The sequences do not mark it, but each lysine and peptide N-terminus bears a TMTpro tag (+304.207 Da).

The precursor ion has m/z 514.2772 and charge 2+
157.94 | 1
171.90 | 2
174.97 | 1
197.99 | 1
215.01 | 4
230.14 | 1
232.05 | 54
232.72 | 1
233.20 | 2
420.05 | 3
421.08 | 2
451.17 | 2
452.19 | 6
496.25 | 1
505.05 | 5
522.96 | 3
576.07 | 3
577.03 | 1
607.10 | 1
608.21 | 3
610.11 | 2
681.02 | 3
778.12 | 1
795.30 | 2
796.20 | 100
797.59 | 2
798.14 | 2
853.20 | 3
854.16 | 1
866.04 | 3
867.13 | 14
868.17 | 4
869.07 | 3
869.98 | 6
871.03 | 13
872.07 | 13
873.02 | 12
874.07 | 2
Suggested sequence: FASADGR
How sure: very high, 99%
Mods: only the fixed ones
Chemical formula: C38[13C]7H71N11[15N]2O14
Theoretical neutral mass: 1026.5419 Da
Bonds covered: 3 of 6
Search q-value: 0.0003
Observed mass: 1026.540 Da
Residues the ladder does not order: A2-D5
Peak labels: 796.20 [b5] | 232.05 [y2] | 452.19 [b1] | 215.01 [y2-NH3] | 853.20 [b6] | 576.07 [y6] | 854.16 [b6 13C] | 174.97 [y1] | 577.03 [y6 13C]

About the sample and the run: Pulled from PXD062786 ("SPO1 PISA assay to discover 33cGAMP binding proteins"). Sample source (organism): Bacillus phage SPO1. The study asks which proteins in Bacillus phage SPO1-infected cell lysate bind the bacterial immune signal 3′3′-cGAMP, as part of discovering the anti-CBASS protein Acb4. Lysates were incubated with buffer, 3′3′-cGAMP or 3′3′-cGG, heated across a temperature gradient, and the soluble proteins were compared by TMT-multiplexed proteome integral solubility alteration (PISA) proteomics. Proteins were digested with trypsin. The measurements used Orbitrap Eclipse as the mass spectrometer and CID for fragmentation. Fragment tolerance: 0.5 m/z.